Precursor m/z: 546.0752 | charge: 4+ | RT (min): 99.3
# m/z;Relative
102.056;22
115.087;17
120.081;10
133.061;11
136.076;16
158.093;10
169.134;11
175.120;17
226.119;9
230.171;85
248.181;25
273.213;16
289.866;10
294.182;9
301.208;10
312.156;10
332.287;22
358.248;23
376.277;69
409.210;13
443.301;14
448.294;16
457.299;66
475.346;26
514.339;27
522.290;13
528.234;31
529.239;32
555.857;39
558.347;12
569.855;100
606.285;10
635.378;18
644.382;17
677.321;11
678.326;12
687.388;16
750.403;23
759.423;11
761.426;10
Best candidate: [TMT6plex]-K[TMT6plex]QPTPQPPVDC[Carbamidomethyl]VK[TMT6plex] (confidence 0.99)
Precursor mass error: +5.5 ppm | Backbone bonds with an ion: 7 of 12 | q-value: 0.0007 | Measured neutral mass: 2180.272 Da | Order taken from the database: K1-Q2, P3-T4, P5-Q6, P7-V9
Peak identities: b6^2 (569.855), tag ion (230.171), y1 (376.277), b4^2 (457.299), y2 (475.346), y4 (750.403), b2^2 (358.248), y3 (635.378), b4-H2O^2 (448.294), internal PPVD (409.210), y7^2 (522.290), internal PVD (312.156), internal PPV (294.182)

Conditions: Digested with trypsin. The instrument used was Q Exactive HF.